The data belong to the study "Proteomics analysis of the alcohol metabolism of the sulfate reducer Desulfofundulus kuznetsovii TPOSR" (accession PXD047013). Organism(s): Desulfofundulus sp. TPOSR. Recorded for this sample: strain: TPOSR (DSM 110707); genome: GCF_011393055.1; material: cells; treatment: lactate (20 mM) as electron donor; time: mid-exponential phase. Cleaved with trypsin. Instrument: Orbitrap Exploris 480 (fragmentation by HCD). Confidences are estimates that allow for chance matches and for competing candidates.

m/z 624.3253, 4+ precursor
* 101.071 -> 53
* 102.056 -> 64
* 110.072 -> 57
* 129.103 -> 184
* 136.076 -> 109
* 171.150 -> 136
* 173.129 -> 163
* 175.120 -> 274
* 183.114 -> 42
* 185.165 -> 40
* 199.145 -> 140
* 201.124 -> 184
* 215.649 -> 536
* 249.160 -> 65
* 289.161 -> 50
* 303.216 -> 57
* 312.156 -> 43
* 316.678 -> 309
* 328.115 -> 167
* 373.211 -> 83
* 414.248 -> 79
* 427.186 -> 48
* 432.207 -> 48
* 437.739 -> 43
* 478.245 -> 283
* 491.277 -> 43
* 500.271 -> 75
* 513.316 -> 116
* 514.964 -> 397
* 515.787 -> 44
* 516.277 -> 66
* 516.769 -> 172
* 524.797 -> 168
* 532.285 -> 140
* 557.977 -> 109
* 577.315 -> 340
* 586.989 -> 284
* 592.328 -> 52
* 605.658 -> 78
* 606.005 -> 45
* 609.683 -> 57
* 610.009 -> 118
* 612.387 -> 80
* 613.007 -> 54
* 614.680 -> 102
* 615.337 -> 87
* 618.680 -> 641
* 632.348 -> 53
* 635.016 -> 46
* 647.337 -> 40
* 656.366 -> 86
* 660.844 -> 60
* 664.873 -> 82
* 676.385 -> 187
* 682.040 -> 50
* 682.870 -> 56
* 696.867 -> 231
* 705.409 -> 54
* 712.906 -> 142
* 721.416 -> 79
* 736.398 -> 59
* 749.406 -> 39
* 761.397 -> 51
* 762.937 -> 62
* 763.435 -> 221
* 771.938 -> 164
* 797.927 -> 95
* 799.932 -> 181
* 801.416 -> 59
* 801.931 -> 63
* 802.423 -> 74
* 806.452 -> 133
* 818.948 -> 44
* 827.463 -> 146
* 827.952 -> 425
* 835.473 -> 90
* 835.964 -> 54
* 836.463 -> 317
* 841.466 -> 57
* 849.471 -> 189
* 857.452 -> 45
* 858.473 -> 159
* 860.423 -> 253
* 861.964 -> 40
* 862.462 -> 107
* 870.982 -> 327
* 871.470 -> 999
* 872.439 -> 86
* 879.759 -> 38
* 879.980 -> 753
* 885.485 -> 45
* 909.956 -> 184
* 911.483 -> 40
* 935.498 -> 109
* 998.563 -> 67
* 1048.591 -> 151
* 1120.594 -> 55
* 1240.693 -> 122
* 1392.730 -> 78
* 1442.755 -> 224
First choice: KAKEYMDKGELVPDDVVVGM[+15.9949]VR
Posterior probability: 0.90
Lower-ranked matches: none in contention
Modifications: oxidation on M20
Formula: C108H180N28O35S2
Theoretical neutral mass: 2493.2607 Da
Error: +4.5 ppm
Bond coverage: 7 of 21
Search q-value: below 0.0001
Protein match: Adenylate kinase (adk, A0A1M6DJV5)
Residues: 48-69
Measured neutral mass: 2493.272 Da
Order not shown by the fragments: K1-L11, P13-D15, G19-V21
Matched peaks: 102.056: immonium E | 136.076: immonium Y | 175.120: y1 | 183.114: b2-NH3 | 289.161: y5²⁺ | 414.248: y4-CH4SO | 478.245: y4 | 513.316: y5-CH4SO | 577.315: y5 | 612.387: y6-CH4SO | 647.337: b11²⁺ | 676.385: y6 | 696.867: b12²⁺ | 860.423: b15²⁺ | 909.956: b16²⁺ | 1392.730: b12
Another precursor seems to contribute: ISETLNRLALESDRVR, 3+, precursor 624.69. Ions: 201.124: b2 | 632.348: y5 | 761.397: y6 | 998.563: b9 | 1240.693: b11 | 1442.755: b13